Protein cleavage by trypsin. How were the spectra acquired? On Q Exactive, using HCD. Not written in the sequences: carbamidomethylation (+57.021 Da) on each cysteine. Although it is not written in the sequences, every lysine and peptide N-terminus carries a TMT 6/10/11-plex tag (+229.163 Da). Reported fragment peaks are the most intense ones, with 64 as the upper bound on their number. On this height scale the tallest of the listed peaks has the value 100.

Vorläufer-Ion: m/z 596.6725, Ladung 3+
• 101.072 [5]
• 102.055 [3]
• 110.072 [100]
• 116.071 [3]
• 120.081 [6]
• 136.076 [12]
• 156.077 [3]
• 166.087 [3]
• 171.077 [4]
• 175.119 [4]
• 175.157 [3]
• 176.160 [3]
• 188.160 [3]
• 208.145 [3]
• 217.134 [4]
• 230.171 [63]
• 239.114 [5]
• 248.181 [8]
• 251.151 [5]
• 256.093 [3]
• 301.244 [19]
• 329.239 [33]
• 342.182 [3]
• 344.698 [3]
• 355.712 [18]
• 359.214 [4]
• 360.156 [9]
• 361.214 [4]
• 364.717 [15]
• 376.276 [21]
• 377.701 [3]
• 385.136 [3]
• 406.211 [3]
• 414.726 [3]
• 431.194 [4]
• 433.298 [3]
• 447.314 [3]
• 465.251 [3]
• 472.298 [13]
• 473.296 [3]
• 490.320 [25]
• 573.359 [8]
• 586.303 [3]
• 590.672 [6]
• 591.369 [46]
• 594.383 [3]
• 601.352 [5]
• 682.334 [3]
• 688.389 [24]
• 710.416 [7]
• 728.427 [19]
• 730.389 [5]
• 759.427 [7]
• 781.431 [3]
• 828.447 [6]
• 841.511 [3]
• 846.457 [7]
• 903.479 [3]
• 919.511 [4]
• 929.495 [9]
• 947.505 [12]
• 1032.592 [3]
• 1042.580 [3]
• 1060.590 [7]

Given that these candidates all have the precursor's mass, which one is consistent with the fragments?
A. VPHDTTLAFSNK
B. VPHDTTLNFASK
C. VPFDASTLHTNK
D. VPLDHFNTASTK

It's C: VPFDASTLHTNK.

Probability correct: 99%
Ion assignments: 110.072 (H immonium), 120.081 (F immonium), 230.171 (whole tag), 239.114 (HT internal), 251.151 (LH internal), 301.244 (a1), 329.239 (b1), 355.712 (y4-H2O²⁺), 360.156 (PFD internal), 364.717 (y4²⁺), 376.276 (y1), 431.194 (PFDA internal), 473.296 (y2-NH3), 490.320 (y2), 573.359 (b3), 590.672 (precursor-H2O³⁺), 591.369 (y3), 688.389 (b4), 710.416 (y4-H2O), 728.427 (y4), 730.389 (y11²⁺), 759.427 (b5), 828.447 (b6-H2O), 841.511 (y5), 846.457 (b6), 919.511 (a7), 929.495 (b7-H2O), 947.505 (b7), 1032.592 (a8), 1042.580 (b8-H2O), 1060.590 (b8)